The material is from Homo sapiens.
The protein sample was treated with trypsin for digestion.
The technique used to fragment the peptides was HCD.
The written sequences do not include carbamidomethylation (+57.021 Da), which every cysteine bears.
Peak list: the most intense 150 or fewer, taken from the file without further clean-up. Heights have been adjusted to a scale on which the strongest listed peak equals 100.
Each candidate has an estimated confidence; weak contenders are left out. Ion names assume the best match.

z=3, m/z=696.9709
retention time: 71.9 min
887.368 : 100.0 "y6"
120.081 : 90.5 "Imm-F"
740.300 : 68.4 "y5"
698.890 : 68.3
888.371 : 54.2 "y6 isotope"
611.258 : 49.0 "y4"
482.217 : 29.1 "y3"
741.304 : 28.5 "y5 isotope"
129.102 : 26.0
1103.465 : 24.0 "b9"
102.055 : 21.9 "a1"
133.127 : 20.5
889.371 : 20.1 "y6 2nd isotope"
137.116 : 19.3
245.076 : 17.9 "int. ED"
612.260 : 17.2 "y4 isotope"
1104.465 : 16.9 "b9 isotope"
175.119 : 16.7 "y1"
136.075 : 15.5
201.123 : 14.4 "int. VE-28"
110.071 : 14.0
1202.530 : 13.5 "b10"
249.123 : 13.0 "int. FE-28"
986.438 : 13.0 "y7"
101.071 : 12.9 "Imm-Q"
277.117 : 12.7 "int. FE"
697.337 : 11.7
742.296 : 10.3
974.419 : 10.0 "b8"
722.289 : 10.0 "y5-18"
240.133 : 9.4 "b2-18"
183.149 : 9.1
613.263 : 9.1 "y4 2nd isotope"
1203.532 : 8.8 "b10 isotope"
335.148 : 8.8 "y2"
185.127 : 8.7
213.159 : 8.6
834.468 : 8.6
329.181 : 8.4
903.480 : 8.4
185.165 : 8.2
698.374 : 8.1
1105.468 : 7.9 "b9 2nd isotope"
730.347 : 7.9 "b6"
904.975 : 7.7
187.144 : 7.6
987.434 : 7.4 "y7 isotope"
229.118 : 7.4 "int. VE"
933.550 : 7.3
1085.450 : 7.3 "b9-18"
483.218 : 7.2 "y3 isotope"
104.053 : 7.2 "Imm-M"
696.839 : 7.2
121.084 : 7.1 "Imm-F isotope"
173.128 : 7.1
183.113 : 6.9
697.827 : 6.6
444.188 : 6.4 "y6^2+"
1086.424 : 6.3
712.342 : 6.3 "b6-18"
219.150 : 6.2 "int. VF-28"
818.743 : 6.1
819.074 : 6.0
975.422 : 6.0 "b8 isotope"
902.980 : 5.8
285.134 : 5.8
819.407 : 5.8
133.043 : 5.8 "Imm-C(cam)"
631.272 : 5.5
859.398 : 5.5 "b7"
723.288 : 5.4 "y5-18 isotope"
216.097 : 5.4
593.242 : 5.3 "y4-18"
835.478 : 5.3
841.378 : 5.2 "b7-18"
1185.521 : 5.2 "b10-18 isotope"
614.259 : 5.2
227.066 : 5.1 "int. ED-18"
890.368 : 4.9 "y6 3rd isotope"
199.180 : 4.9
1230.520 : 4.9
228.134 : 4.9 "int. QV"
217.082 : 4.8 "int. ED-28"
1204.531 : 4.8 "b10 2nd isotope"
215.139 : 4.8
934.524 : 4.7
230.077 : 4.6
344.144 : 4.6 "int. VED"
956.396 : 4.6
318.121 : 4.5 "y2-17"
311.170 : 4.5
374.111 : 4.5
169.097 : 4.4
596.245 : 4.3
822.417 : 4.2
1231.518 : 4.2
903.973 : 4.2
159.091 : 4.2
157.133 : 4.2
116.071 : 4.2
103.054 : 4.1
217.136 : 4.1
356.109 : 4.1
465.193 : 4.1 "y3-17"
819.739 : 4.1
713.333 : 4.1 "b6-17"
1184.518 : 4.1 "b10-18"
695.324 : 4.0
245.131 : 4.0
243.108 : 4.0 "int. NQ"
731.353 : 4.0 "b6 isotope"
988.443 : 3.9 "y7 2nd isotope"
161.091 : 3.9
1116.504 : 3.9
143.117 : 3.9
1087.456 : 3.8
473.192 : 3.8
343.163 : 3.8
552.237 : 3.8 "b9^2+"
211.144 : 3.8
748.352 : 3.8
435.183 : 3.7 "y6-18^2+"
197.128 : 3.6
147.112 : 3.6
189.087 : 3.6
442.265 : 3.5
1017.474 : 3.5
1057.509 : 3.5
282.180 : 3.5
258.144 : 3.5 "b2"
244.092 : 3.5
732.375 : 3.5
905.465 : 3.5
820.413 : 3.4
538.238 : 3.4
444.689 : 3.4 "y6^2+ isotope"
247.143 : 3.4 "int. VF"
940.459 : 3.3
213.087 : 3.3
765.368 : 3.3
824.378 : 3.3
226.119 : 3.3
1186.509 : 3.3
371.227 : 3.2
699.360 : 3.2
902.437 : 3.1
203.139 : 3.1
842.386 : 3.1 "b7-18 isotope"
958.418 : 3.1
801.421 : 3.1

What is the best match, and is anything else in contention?
EKMNQVEDEVFEEFCR
Confidence: 0.99

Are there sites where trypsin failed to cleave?
1 in total, after K2.